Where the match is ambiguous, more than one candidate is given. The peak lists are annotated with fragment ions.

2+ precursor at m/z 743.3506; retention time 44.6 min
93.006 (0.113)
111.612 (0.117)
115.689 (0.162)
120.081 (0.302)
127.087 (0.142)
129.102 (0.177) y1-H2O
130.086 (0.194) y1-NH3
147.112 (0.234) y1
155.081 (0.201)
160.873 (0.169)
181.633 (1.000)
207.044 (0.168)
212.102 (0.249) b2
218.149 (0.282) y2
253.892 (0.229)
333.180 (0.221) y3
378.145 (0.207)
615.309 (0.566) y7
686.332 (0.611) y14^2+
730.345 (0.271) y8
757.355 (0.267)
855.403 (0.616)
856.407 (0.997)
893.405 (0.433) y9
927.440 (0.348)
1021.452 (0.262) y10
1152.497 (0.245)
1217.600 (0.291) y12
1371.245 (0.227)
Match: NPGPVQYDGPGADAK (confidence 99%)
Mods: none
Chemical formula: C64H96N18O23
Error: -2.0 ppm
Intensity explained: 41%
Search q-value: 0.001
Measured neutral mass: 1484.687 Da
Order not fixed by the main ion series: P4-V5, G9-A12

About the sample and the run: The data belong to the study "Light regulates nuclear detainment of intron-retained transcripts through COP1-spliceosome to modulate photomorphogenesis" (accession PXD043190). Sample source (organism): Arabidopsis thaliana. Experimental condition: genotype: DCS1 overexpression (YFP tag); treatment: immunoprecipitation bait DCS1 (YFP tag). The proteins were cleaved with trypsin. The instrument was Orbitrap Fusion, and the fragmentation method was HCD.